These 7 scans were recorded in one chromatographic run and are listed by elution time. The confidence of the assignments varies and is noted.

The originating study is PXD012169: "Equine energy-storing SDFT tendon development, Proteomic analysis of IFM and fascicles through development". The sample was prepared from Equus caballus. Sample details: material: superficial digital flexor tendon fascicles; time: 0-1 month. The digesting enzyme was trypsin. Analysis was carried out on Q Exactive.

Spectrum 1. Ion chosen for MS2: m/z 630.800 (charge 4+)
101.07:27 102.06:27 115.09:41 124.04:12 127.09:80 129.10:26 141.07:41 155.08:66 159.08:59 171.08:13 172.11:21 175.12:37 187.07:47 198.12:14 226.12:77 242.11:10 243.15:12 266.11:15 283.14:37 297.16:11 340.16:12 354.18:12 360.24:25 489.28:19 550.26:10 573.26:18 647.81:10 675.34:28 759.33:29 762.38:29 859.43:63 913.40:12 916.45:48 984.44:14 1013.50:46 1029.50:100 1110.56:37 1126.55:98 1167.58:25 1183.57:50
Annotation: 175.12 = y1 | 360.24 = y3 | 489.28 = y4 | 675.34 = y6 | 762.38 = y7 | 859.43 = y8 | 916.45 = y9 | 1029.50 = y10 | 1126.55 = y11 | 1183.57 = y12 | 187.07 = b2 | 573.26 = b6 | 759.33 = b8 | 913.40 = b10 | 984.44 = b11 | 172.11 = y3-NH3++ | 647.81 = y13-NH3++ | 159.08 = a2 | 127.09 = internal PG-CO | 155.08 = internal PG | 171.08 = internal P[Oxidation]G | 198.12 = internal PQ-CO | 226.12 = internal PQ | 242.11 = internal GPS | 243.15 = internal NK | 283.14 = internal GPQ | 297.16 = internal PGAA | 340.16 = internal GPQG | 354.18 = internal AGPQ | 550.26 = internal PQGPP[Oxidation]G | 101.07 = imm. Q | 102.06 = imm. E
Candidates:
#1 GESGNKGEPGAAGPQGPP[Oxidation]GPSGEEGKR 0.60
#2 GESGNKGEP[Oxidation]GAAGPQGPPGPSGEEGKR 0.05
#3 GESGNKGEPGAAGP[Oxidation]QGPPGPSGEEGKR 0.05
#4 something else 0.30
The doubt is over which residue is modified.

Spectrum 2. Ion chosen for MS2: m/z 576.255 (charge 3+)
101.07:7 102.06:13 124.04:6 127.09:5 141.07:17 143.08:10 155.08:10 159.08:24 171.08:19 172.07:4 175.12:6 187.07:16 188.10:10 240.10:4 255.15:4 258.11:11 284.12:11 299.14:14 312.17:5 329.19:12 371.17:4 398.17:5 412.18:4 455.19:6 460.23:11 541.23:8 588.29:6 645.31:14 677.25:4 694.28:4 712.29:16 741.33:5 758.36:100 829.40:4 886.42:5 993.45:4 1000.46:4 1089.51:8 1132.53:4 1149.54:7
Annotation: 175.12 = y1 | 329.19 = y3 | 460.23 = y4 | 588.29 = y5 | 645.31 = y6 | 758.36 = y7 | 829.40 = y8 | 886.42 = y9 | 1000.46 = y10 | 187.07 = b2 | 284.12 = b3 | 541.23 = b6 | 255.15 = y2-NH3 | 312.17 = y3-NH3 | 741.33 = y7-NH3 | 371.17 = y7-NH3++ | 159.08 = a2 | 127.09 = internal PG-CO | 143.08 = internal P[Oxidation]G-CO | 155.08 = internal PG | 171.08 = internal P[Oxidation]G | 172.07 = internal NG | 240.10 = internal GSP[Oxidation]-H2O | 258.11 = internal GSP[Oxidation] | 299.14 = internal P[Oxidation]GQ | 412.18 = internal PGSP[Oxidation]G | 101.07 = imm. Q | 102.06 = imm. E
Candidates:
#1 GEPGSP[Oxidation]GENGAP[Oxidation]GQMGPR 0.55
#2 GEP[Oxidation]GSPGENGAP[Oxidation]GQMGPR 0.15
#3 something else 0.30
The doubt is over which residue is modified.

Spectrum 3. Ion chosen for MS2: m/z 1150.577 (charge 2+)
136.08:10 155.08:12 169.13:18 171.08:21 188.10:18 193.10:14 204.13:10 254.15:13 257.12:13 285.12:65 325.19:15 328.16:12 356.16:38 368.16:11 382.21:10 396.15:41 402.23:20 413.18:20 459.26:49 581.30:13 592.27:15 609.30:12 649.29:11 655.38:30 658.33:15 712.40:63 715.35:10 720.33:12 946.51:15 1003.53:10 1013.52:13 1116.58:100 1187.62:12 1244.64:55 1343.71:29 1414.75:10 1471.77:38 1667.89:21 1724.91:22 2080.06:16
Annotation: 204.13 = y2 | 402.23 = y4 | 459.26 = y5 | 655.38 = y7 | 712.40 = y8 | 946.51 = y10 | 1003.53 = y11 | 1116.58 = y12 | 1187.62 = y13 | 1244.64 = y14 | 1343.71 = y15 | 1414.75 = y16 | 1471.77 = y17 | 1667.89 = y19 | 1724.91 = y20 | 2080.06 = y24 | 193.10 = a2 | 155.08 = internal GP | 171.08 = internal P[Oxidation]G | 254.15 = internal GPV | 285.12 = internal P[Oxidation]GN | 325.19 = internal AGPV | 356.16 = internal P[Oxidation]GNA | 413.18 = internal P[Oxidation]GNAG | 136.08 = imm. Y
Candidates:
#1 GYP[Oxidation]GNAGPVGAVGAP[Oxidation]GPHGPVGPTGK 0.70
#2 something else 0.30

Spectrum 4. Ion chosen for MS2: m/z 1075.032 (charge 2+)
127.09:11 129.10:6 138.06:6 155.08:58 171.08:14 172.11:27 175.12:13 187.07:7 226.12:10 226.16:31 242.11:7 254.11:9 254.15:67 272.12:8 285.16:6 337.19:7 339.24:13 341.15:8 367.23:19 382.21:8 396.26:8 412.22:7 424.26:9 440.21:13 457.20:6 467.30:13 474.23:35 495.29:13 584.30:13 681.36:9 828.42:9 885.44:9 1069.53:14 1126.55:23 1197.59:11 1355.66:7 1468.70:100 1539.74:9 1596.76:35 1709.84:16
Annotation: 175.12 = y1 | 474.23 = y4 | 828.42 = y8 | 885.44 = y9 | 1069.53 = y11 | 1126.55 = y12 | 1197.59 = y13 | 1355.66 = y15 | 1468.70 = y16 | 1539.74 = y17 | 1596.76 = y18 | 1709.84 = y19 | 187.07 = b2 | 341.15 = b4 | 440.21 = b5 | 681.36 = b8 | 457.20 = y4-NH3 | 412.22 = a5 | 127.09 = internal PG-CO | 155.08 = internal PG | 171.08 = internal P[Oxidation]G | 226.12 = internal AGP | 242.11 = internal GAP[Oxidation] | 254.11 = internal P[Oxidation]GT-H2O | 254.15 = internal PGV | 272.12 = internal P[Oxidation]GT | 367.23 = internal PGVL | 424.26 = internal PGVLG | 495.29 = internal PGVLGA
Candidates:
#1 GEPGVLGAP[Oxidation]GTAGPSGPSGLP[Oxidation]GER 0.75
#2 something else 0.25

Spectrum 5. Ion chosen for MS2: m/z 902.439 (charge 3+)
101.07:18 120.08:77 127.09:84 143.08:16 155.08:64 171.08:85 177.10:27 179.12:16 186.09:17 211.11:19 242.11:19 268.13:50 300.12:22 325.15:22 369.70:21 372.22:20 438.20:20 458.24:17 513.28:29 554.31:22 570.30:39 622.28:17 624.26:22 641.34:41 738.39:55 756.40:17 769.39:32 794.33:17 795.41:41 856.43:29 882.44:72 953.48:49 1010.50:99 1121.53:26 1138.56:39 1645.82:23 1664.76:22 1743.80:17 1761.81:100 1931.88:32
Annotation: 513.28 = y5 | 570.30 = y6 | 641.34 = y7 | 738.39 = y8 | 369.70 = y8++ | 795.41 = y9 | 882.44 = y10 | 953.48 = y11 | 1010.50 = y12 | 1138.56 = y13 | 1664.76 = y19 | 1761.81 = y20 | 1931.88 = y22 | 1121.53 = y13-NH3 | 1743.80 = y20-H2O | 458.24 = b5-H2O | 756.40 = b8-H2O | 177.10 = a2 | 127.09 = internal GP-CO | 143.08 = internal P[Oxidation]G-CO | 155.08 = internal GP | 171.08 = internal P[Oxidation]G | 186.09 = internal QG | 211.11 = internal PP[Oxidation] | 242.11 = internal GPS | 268.13 = internal P[Oxidation]GP | 325.15 = internal GPP[Oxidation]G | 438.20 = internal P[Oxidation]GPP[Oxidation]G | 101.07 = imm. Q | 120.08 = imm. F
Candidates:
#1 GFTGLQGLP[Oxidation]GPP[Oxidation]GPSGDQGASGPAGPSGPR 0.30
#2 something else 0.70

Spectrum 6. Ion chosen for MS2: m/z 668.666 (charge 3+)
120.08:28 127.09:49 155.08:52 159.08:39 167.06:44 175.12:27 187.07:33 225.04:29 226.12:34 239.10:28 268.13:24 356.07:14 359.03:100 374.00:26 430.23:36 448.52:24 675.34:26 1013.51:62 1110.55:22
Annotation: 175.12 = y1 | 675.34 = y6 | 1013.51 = y10 | 1110.55 = y11 | 187.07 = b2 | 159.08 = a2 | 226.12 = internal GPA | 268.13 = internal GPP[Oxidation]
Candidates:
#1 GEPGPTGIQGPP[Oxidation]GPAGEEGKR 0.35
#2 something else 0.65

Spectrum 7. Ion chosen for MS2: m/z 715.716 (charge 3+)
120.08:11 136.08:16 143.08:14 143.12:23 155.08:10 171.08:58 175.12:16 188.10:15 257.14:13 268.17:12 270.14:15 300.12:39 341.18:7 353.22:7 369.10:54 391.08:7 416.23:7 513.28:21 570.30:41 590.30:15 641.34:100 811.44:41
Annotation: 175.12 = y1 | 416.23 = y4 | 513.28 = y5 | 257.14 = y5++ | 570.30 = y6 | 641.34 = y7 | 811.44 = y9 | 341.18 = b4 | 143.12 = a2 | 143.08 = internal P[Oxidation]G-CO | 155.08 = internal GP | 171.08 = internal P[Oxidation]G | 268.17 = internal GPL | 270.14 = internal P[Oxidation]GV | 300.12 = internal GEP[Oxidation]
Candidates:
#1 GLP[Oxidation]GVAGSLGEP[Oxidation]GPLGIAGPP[Oxidation]GAR 0.35
#2 something else 0.65